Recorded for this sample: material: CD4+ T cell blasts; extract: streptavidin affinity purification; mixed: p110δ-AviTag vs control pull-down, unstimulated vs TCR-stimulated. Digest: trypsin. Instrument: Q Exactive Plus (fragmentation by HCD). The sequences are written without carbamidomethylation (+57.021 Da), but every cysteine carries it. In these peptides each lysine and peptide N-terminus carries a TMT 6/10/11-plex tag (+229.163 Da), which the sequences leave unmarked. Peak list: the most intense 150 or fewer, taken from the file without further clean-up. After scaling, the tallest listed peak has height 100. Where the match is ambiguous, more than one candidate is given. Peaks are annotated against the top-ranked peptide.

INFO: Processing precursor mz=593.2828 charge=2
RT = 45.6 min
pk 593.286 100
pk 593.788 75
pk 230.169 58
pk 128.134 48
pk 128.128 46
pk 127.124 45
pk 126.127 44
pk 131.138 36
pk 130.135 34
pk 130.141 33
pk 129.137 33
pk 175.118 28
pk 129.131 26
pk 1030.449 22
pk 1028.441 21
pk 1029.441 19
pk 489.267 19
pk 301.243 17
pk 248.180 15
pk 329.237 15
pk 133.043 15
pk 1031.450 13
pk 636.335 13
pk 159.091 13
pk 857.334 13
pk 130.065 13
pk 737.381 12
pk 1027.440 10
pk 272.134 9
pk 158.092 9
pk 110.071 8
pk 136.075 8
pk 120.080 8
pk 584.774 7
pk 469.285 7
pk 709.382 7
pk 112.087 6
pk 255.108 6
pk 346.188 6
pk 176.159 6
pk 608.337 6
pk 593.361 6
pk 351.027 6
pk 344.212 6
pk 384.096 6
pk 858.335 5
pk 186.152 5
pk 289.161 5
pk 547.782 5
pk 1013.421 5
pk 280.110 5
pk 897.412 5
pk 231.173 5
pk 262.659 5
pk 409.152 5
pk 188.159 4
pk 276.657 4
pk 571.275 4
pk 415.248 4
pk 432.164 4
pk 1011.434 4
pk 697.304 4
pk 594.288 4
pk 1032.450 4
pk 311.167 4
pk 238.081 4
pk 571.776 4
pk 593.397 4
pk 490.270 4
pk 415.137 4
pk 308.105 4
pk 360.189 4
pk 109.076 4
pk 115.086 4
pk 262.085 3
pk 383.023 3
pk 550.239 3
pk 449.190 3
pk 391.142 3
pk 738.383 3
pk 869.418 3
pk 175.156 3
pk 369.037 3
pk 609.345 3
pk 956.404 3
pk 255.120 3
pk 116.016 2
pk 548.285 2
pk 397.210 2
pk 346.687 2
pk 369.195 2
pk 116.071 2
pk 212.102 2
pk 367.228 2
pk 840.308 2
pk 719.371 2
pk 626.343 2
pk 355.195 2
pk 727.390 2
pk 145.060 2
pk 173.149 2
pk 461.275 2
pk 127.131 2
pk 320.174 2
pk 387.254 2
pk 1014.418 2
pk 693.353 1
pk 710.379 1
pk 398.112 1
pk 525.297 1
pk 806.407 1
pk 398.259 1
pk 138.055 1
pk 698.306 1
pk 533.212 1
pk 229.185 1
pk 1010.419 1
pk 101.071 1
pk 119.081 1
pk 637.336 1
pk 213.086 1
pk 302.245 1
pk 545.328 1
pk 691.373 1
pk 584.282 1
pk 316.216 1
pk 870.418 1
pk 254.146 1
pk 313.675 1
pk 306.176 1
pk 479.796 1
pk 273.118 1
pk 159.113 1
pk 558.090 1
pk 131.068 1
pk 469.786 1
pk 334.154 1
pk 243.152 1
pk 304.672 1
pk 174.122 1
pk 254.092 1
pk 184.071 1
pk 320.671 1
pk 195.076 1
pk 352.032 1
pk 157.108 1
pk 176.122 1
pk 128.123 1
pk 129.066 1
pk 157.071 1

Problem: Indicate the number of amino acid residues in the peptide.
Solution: A total of 7 residues.

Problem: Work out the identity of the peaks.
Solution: y1 175.118 | y2 289.161 | y3 449.190 | y4 550.239 | y5 697.304 | y6 857.334 | b1 329.237 | b2 489.267 | b3 636.335 | b4 737.381 | b5 897.412 | y1-H2O 157.108 | y1-NH3 158.092 | y2-NH3 272.134 | y3-NH3 432.164 | y4-NH3 533.212 | y6-NH3 840.308 | b4-H2O 719.371 | a1 301.243 | a2 461.275 | a3 608.337 | a4 709.382 | a5 869.418 | p-H2O++ 584.282 | p-NH3++ 584.774 | p++ 593.286 | int CFT-H2O 391.142 | int CFT 409.152 | Imm-R-NH3 112.087 | Imm-F 120.080 | Imm-C(cam) 133.043 | intact tag 230.169 | reporter 126.127 | reporter 127.124 | reporter 127.131 | reporter 128.123 | reporter 128.128 | reporter 128.134 | reporter 129.131 | reporter 129.137 | reporter 130.135 | reporter 130.141 | reporter 131.138 | y1 13C 176.122 | intact tag 13C 231.173 | a1 13C 302.245 | b2 13C 490.270 | p++ 13C 593.788 | p++ 13C2 594.288 | a3 13C 609.345 | b3 13C 637.336 | y5 13C 698.306 | a4 13C 710.379 | b4 13C 738.383 | y6 13C 858.335 | a5 13C 870.418

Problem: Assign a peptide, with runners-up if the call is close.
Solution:
1. VCFTCNR (fairly confident)